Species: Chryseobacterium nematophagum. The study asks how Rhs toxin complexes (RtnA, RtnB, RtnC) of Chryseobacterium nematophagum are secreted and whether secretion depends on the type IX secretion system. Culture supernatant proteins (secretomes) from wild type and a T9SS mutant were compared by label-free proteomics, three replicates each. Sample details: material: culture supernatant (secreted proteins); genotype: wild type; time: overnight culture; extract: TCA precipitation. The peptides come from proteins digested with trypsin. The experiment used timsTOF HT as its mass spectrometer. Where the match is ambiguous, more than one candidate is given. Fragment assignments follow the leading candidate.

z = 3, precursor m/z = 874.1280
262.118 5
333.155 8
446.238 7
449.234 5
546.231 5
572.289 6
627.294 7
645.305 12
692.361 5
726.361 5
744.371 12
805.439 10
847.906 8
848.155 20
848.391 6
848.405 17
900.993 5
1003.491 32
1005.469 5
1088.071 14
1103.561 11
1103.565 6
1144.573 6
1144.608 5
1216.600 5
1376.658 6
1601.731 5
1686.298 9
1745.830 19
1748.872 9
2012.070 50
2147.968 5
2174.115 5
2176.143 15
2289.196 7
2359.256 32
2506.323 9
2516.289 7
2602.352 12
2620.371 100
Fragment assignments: 449.234 y4, 692.361 y6 +KN[Deamidated], 805.439 y7 +L, 900.993 y16++, 2012.070 y18 +PN, 1088.071 y19++ +Y, 1144.608 y20++ +I, 2359.256 y21 +A, 2506.323 y22 +F, 262.118 b2 +NF, 333.155 b3 +A, 446.238 b4 +I, 1376.658 b12, 2620.371 precursor
Best candidate: NFAIYPNPSKDEVNILLKN[Deamidated]SSQK, likely, 80%; NFAIYPNPSKDEVNILLKNSSQ[Deamidated]K, long shot, 10%